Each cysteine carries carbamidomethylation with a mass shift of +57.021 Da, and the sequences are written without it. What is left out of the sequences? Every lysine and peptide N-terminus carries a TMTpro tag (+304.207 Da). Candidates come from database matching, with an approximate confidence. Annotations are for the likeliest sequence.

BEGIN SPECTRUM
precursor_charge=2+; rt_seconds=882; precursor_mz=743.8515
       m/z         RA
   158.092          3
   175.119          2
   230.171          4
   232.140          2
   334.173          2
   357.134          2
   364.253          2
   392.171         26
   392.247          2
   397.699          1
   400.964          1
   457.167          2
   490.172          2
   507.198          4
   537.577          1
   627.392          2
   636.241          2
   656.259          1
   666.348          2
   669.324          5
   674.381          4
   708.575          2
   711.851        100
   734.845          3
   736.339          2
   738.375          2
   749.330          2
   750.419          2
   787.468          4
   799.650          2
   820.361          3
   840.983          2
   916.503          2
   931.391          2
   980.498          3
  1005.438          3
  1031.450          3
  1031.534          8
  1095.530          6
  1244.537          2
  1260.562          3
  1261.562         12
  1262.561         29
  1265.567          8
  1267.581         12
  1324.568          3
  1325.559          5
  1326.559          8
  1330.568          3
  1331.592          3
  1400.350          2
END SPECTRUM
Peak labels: 175.119: y1 +R, 232.140: y2 +G, 392.171: y3 +C, 507.198: y4 +D, 636.241: y5 +E, 749.330: y6 +I, 820.361: y7 +A, 392.247: b1 +S, 738.375: b4 +M(ox)QA, 980.498: b6 +IE, 1095.530: b7 +D, 158.092: y1-NH3, 490.172: y4-NH3, 931.391: y8-NH3, 1031.450: y9-CH4SO, 674.381: b4-CH4SO, 787.468: b5-CH4SO, 916.503: b6-CH4SO, 1031.534: b7-CH4SO, 364.253: a1, 711.851: p-CH4SO(2+), 734.845: p-H2O(2+)
Proposed peptide: SM(ox)QAIEDCGR, probability 99%
PTMs: oxidation on M2 | Chemical formula: C52[13C]7H100N16[15N]2O22S2 | Mass error: +0.5 ppm | Matched intensity: 60% | Cleavages seen: 8 of 9 | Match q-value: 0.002 | Protein: Long-chain-fatty-acid--CoA ligase 6 (Acsl6, Q91WC3) | Order not shown by the fragments: M2-Q3

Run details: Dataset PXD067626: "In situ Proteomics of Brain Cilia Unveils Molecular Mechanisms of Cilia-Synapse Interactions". The sample analysed here came from Mus musculus. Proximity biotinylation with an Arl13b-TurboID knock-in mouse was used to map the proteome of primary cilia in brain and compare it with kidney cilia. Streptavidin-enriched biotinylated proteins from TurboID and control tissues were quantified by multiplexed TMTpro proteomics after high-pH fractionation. Sample details: extract: streptavidin-enriched biotinylated proteins; fraction: fraction 3. Digestion of the proteins employed trypsin. These are HCD spectra.